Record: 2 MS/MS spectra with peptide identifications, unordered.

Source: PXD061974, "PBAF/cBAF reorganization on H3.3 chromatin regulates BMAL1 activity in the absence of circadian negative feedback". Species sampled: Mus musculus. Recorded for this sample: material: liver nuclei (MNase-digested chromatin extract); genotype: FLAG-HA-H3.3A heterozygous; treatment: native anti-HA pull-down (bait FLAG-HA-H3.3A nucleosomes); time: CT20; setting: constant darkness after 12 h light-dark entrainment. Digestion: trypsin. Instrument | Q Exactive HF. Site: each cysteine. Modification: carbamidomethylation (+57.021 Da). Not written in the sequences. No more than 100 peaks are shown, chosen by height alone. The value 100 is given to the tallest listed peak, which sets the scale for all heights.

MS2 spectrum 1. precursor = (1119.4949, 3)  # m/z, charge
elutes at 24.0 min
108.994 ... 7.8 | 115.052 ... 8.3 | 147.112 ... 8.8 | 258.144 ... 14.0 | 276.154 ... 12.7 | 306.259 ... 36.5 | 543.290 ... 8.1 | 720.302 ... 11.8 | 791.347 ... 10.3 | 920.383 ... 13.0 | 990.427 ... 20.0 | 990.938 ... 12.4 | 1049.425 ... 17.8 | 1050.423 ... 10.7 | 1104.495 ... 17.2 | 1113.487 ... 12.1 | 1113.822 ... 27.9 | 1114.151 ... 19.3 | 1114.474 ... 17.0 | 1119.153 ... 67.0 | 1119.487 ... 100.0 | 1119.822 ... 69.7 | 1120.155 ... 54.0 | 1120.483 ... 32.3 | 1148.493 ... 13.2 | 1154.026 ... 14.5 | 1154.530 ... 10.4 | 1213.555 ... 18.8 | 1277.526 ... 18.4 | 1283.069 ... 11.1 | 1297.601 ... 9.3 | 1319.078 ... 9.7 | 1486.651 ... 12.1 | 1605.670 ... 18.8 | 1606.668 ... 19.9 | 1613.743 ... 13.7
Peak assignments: y1+ 147.112, y2+ 276.154, y6+ 720.302, y7+ 791.347, y8+ 920.383, y9+ 1049.425, y10+ 1148.493, y11+ 1277.526, y14+ 1605.670, b10+ 1213.555, b14+ 1613.743, b17++ 990.427, b19++ 1104.495, b20++ 1154.026, b22++ 1283.069, y2-H2O+ 258.144, b11-NH3+ 1297.601, parent-NH3+++ 1113.487, parent+++ 1119.153, y9+ 13C 1050.423, parent-NH3+++ 13C 1113.822, parent-NH3+++ 13C2 1114.151, parent+++ 13C 1119.487, parent+++ 13C2 1119.822, parent+++ 13C3 1120.155, b20++ 13C 1154.530, y14+ 13C 1606.668
Plausible peptides:
  VAQREEELEETGNQHNDVEVEEAGEEEEK selected as M+1	0.90
Bonds covered: 12 of 28
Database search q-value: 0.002
Measured neutral mass: 3355.463 Da (M+1 peak)

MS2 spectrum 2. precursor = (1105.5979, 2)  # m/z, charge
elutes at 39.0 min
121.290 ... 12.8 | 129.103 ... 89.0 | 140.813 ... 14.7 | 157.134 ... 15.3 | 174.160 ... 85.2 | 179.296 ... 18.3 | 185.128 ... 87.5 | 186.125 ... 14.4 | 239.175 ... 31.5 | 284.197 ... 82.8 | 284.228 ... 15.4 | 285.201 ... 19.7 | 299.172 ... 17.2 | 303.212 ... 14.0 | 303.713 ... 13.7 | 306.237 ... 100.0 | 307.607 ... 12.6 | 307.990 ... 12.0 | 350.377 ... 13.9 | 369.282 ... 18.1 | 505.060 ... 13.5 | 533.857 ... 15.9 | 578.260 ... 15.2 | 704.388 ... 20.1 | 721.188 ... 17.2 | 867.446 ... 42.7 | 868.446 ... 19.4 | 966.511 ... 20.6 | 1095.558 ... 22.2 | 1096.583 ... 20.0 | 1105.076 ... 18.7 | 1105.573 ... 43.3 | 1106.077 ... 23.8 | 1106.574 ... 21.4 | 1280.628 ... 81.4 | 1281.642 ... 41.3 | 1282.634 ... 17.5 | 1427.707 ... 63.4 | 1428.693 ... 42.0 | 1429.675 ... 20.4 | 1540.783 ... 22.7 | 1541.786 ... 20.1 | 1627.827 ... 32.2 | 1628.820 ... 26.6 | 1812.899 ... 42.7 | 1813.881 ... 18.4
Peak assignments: y2+ 303.212, y5+ 704.388, y6+ 867.446, y7+ 966.511, y8+ 1095.558, y10+ 1280.628, y11+ 1427.707, y12+ 1540.783, y13+ 1627.827, y15+ 1812.899, b2+ 185.128, b3+ 284.197, y1-H2O+ 129.103, y2-H2O+ 285.201, a2+ 157.134, parent-NH3++ 1096.583, IGQ internal 299.172, y6+ 13C 868.446, y10+ 13C 1281.642, y12+ 13C 1541.786, y13+ 13C 1628.820
Plausible peptides:
  IAVIGQSLFGQEVYCQLRK selected as M+1	0.99
Bonds covered: 12 of 18
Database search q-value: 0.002
Measured neutral mass: 2209.181 Da (M+1 peak)